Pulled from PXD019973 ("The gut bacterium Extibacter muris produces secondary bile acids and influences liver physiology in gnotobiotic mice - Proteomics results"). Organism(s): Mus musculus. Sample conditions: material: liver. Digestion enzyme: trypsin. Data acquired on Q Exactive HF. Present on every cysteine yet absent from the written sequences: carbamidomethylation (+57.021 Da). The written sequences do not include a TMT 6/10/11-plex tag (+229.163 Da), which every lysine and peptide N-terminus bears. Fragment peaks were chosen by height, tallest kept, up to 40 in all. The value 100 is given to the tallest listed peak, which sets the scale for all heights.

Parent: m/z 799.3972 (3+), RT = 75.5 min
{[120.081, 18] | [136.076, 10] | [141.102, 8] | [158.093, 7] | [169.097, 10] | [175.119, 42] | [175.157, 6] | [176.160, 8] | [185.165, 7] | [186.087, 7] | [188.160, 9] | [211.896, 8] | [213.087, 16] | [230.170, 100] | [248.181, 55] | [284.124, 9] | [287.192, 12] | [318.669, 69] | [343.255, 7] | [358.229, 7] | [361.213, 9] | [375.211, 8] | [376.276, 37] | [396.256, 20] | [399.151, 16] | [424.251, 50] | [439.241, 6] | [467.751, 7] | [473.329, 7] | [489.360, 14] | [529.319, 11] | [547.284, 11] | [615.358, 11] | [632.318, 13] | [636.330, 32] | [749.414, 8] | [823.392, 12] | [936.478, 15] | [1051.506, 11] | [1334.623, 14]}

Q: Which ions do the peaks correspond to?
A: {"175.119": "y1", "547.284": "y5", "823.392": "y7", "936.478": "y8", "1051.506": "y9", "1334.623": "y12", "287.192": "b1", "424.251": "b2", "636.330": "b4", "318.669": "b4++", "749.414": "b5", "375.211": "b5++", "439.241": "b6++", "467.751": "b7++", "158.093": "y1-NH3", "396.256": "a2", "141.102": "int(PA-CO)", "169.097": "int(PA)", "186.087": "int(QG)", "213.087": "int(PD)", "284.124": "int(PAD)", "399.151": "int(PADD)", "120.081": "imm. F", "230.170": "intact tag"}

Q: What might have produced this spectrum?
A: GHPDLQGQPADDIFESIGDR
Certainty: confident, 99%
Not ruled out: n/a

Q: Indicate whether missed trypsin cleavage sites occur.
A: Count: 0.

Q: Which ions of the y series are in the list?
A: y1, y5, y7, y8, y9 and y12.

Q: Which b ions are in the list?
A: b1, b2, b4, b5, b6 and b7.